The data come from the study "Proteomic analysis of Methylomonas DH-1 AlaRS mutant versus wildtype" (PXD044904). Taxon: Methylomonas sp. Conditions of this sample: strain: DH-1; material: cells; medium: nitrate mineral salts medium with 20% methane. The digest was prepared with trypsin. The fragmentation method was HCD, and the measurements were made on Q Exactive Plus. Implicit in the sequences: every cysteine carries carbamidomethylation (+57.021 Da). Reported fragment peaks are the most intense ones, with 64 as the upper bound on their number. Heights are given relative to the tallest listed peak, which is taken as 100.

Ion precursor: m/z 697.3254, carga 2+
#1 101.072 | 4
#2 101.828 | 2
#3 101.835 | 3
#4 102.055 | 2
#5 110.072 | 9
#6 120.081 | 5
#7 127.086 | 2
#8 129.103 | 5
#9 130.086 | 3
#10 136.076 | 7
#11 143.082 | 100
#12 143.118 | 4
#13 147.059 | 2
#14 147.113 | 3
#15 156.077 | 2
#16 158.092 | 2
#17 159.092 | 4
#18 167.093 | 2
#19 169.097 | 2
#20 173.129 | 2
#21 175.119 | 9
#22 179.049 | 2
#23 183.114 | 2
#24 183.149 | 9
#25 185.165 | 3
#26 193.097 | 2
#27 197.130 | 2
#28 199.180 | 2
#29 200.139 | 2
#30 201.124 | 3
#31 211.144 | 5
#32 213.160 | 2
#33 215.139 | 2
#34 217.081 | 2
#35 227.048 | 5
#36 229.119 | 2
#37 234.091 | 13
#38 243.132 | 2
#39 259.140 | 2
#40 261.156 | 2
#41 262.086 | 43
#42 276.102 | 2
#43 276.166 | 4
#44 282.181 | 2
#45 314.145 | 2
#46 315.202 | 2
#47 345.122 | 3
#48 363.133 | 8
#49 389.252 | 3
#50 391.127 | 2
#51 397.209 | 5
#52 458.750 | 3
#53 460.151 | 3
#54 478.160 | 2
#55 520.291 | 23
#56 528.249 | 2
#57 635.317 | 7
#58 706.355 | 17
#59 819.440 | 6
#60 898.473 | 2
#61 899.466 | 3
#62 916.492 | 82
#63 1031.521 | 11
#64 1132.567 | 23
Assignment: (+43.01)-SMTDPIADMLTR, probability 0.80
Interpreted peaks: {"y1-NH3": 158.092, "y1": 175.119, "internal PI-CO": 183.149, "internal LT-H2O": 197.130, "internal PI": 211.144, "internal LT": 215.139, "internal TD": 217.081, "a2": 234.091, "y2-NH3": 259.140, "b2": 262.086, "y2": 276.166, "internal PIA": 282.181, "b3-H2O": 345.122, "b3": 363.133, "y3": 389.252, "internal DPIA": 397.209, "y8^2": 458.750, "b4-H2O": 460.151, "b4": 478.160, "y4": 520.291, "internal PIADM": 528.249, "y5": 635.317, "y6": 706.355, "y7": 819.440, "y8-H2O": 898.473, "y8-NH3": 899.466, "y8": 916.492, "y9": 1031.521, "y10": 1132.567}